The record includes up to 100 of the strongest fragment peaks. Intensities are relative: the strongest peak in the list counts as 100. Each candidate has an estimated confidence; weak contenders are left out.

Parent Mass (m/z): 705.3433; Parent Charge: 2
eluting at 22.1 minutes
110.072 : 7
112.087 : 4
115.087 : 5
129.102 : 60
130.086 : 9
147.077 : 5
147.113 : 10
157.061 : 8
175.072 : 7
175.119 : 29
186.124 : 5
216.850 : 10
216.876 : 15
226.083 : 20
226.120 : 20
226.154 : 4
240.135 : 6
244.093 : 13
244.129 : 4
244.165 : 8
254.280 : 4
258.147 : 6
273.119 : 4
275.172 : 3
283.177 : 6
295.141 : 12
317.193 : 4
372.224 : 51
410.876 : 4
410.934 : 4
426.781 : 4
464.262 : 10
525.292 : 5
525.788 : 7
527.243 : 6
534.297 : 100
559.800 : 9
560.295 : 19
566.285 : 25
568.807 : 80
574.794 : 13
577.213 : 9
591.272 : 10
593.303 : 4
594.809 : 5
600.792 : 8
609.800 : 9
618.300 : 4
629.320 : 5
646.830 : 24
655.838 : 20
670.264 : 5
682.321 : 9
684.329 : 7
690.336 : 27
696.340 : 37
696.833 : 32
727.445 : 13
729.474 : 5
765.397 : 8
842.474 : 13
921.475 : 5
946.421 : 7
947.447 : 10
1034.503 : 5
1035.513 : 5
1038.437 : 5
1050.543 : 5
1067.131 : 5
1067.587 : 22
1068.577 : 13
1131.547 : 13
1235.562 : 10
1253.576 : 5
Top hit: SSSPSSQREFAAR (0.99)
Mods: none; Formula: C57H92N20O22; Calculated mass: 1408.6695 Da; Precursor error: +1.8 ppm; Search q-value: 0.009; From protein: Lamina-associated polypeptide 2, isoforms alpha/zeta (Tmpo, Q61033); Location: 289-301; Measured neutral mass: 1408.672 Da; Order not shown by the fragments: P4-R8
Assignments: [(112.087, "imm. R-NH3"), (147.077, "a2"), (157.061, "b2-H2O"), (175.072, "b2"), (175.119, "y1"), (244.093, "b3-H2O"), (317.193, "y3"), (464.262, "y4"), (566.285, "y10-NH3^2"), (574.794, "y10^2"), (593.303, "y5"), (609.800, "y11-NH3^2"), (696.340, "parent-H2O^2"), (696.833, "parent-NH3^2"), (946.421, "b9"), (1034.503, "y9-NH3"), (1035.513, "y9-NH3 isotope"), (1131.547, "y10-NH3"), (1235.562, "b12")]

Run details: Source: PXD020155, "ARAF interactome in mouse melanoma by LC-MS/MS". The sample comes from Mus musculus. Sample details: strain: NRAS-mutated mouse melanoma cells; material: cultured melanoma cells; medium: HAM F-12 with 10% fetal bovine serum; extract: anti-ARAF immunoprecipitation, on-bead tryptic digest. Peptides were generated by digestion with trypsin. Tandem mass spectra were obtained on Q Exactive HF-X by means of HCD fragmentation.